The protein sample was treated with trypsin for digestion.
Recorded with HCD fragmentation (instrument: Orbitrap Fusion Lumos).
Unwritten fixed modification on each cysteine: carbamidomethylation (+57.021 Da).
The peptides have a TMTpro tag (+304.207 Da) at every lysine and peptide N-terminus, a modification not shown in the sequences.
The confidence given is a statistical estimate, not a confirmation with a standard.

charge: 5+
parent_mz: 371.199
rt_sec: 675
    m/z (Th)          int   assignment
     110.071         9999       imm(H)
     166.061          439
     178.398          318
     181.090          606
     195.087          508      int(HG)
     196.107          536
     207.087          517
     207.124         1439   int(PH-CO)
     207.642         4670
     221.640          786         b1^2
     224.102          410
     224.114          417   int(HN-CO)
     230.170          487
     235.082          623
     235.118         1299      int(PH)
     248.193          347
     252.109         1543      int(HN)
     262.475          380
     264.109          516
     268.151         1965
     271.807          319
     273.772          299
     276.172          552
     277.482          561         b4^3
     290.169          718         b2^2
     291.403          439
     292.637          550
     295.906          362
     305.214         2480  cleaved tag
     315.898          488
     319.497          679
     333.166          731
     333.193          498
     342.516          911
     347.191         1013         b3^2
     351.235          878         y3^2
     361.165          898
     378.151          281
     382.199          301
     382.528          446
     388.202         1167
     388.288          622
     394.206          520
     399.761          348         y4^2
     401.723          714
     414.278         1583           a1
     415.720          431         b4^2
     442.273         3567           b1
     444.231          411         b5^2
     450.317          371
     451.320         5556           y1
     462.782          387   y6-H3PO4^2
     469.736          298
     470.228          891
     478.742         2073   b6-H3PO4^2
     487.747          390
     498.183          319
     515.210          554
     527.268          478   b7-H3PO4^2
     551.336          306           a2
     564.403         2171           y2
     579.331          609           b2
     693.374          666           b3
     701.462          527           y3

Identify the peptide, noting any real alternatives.
- HHNHGS(+79.97)PHLK, 99%